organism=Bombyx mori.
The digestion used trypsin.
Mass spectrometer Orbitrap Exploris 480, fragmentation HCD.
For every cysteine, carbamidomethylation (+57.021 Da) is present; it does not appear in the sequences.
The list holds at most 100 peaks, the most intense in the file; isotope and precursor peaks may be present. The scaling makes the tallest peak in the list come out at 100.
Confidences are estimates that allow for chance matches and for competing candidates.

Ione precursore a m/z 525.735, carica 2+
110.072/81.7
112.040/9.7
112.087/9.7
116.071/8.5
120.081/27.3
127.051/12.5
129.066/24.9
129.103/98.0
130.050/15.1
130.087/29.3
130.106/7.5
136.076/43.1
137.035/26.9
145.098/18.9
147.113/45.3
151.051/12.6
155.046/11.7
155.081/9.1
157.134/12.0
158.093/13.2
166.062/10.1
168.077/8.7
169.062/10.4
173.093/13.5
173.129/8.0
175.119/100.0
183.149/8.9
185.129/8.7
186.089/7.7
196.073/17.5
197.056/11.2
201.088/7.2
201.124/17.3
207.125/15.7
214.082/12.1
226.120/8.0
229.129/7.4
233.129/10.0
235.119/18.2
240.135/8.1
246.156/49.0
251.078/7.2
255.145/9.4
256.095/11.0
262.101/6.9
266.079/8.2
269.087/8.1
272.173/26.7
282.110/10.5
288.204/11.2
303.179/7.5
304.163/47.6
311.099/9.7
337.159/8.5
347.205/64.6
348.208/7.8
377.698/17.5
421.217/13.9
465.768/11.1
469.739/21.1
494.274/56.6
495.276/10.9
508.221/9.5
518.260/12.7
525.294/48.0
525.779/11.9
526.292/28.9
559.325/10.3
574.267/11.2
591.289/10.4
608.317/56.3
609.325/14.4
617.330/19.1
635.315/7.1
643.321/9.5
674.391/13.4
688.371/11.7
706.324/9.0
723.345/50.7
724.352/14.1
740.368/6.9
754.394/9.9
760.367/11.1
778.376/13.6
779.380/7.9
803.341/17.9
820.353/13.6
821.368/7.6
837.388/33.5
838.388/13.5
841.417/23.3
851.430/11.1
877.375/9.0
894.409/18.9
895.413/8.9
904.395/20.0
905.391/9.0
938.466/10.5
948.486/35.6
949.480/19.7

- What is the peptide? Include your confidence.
  (+42.01)-NGNDNFTAR
Confidence in the match: 0.90

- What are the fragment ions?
  112.087 imm R-NH3 | 120.081 imm F | 129.066 a1 | 158.093 y1-NH3 | 175.119 y1 | 186.089 a2 | 196.073 b2-H2O | 197.056 b2-NH3 | 214.082 b2 | 229.129 y2-NH3 | 246.156 y2 | 311.099 b3-NH3 | 347.205 y3 | 348.208 y3+i | 494.274 y4 | 495.276 y4+i | 591.289 y5-NH3 | 608.317 y5 | 609.325 y5+i | 706.324 y6-NH3 | 723.345 y6 | 724.352 y6+i | 837.388 y7 | 838.388 y7+i | 877.375 y8-NH3 | 894.409 y8 | 895.413 y8+i

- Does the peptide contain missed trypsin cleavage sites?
  The peptide contains none.

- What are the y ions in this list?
  y1, y2, y3, y4, y5, y6, y7 and y8.

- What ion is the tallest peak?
  Ion y1 is the peak at m/z 175.119: the last residue (R), charge 1+.

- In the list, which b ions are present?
  b2.